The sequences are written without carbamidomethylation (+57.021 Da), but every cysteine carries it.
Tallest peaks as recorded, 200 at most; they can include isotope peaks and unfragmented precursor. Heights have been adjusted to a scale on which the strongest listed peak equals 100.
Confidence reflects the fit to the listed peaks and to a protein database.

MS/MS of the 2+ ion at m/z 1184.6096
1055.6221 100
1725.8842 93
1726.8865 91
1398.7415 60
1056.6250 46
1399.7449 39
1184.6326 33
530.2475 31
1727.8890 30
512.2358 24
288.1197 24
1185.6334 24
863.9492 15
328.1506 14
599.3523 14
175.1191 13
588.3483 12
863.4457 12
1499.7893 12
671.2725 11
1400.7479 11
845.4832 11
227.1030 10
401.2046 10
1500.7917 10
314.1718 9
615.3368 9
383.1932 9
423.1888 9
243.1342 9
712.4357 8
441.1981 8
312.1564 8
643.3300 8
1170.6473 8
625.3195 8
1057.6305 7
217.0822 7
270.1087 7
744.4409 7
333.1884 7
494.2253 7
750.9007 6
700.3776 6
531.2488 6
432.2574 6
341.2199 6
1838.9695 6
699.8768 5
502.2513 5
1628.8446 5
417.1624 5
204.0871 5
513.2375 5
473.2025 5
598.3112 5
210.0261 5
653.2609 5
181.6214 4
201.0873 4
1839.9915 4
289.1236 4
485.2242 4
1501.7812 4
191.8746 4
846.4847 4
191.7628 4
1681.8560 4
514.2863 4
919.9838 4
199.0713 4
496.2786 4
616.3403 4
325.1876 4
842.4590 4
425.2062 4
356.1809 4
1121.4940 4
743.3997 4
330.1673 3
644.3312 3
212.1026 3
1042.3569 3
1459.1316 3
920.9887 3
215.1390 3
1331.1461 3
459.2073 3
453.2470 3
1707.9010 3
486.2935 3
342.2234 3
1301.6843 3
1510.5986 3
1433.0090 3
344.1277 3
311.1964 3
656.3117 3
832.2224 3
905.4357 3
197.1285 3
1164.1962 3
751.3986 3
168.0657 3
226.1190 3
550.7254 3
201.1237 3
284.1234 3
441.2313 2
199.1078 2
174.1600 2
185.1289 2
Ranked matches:
* ELSEALPETPMDPITGVGVVASR | confident
Chemical formula: C102H170N26O36S
Theoretical neutral mass: 2367.1992 Da
Precursor mass error: +2.3 ppm
Share of listed intensity explained: 77%
Bonds covered: 17 of 22
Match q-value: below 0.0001
Stretches of unproven order: E1-L2, P13-I14, G16-V17, G18-V19, A21-S22
Annotated peaks: 175.12 y_1 | 333.19 y_3 | 432.26 y_4 | 588.35 y_6 | 744.44 y_8 | 845.48 y_9 | 1055.62 y_11 | 1170.65 y_12 | 1301.68 y_13 | 1398.74 y_14 | 699.88 y_14^2+ | 1499.79 y_15 | 1628.84 y_16 | 1725.88 y_17 | 863.45 y_17^2+ | 1838.97 y_18 | 919.98 y_18^2+ | 243.13 b_2 | 330.17 b_3 | 459.21 b_4 | 530.25 b_5 | 643.33 b_6 | 312.16 b_3-H2O | 441.20 b_4-H2O | 512.24 b_5-H2O | 625.32 b_6-H2O | 215.14 a_2 | 502.25 a_5 | 615.34 a_6 | 185.13 internal-AL | 199.07 internal-SE-H2O | 199.11 internal-TP | 201.09 internal-EA | 201.12 internal-LS | 217.08 internal-SE | 227.10 internal-PE | 270.11 internal-SEA-H2O | 288.12 internal-SEA | 314.17 internal-EAL | 328.15 internal-PET | 344.13 internal-PMD | 401.20 internal-LSEA | 425.21 internal-PETP | 441.23 internal-LPET | 671.27 internal-PETPMD | 289.12 internal-SEA isotope | 513.24 b_5-H2O isotope | 531.25 b_5 isotope | 616.34 a_6 isotope | 644.33 b_6 isotope | 700.38 y_14^2+ isotope | 846.48 y_9 isotope | 863.95 y_17^2+ isotope | 1056.63 y_11 isotope | 1057.63 y_11 2nd isotope | 1399.74 y_14 isotope | 1400.75 y_14 2nd isotope | 1500.79 y_15 isotope | 1726.89 y_17 isotope | 1727.89 y_17 2nd isotope

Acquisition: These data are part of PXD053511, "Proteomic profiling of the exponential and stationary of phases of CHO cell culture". Sample source (organism): Cricetulus griseus. Sample details: strain: CHO-K1GS (non-antibody producing); material: cell pellet; medium: CD FortiCHO with 4 mM L-glutamine; treatment: cycloheximide before harvest; dose: 100 µg/ml for 5 min; time: 96 h (exponential phase). The digesting enzyme was trypsin. For these measurements the instrument was Orbitrap Eclipse and fragmentation was done by HCD.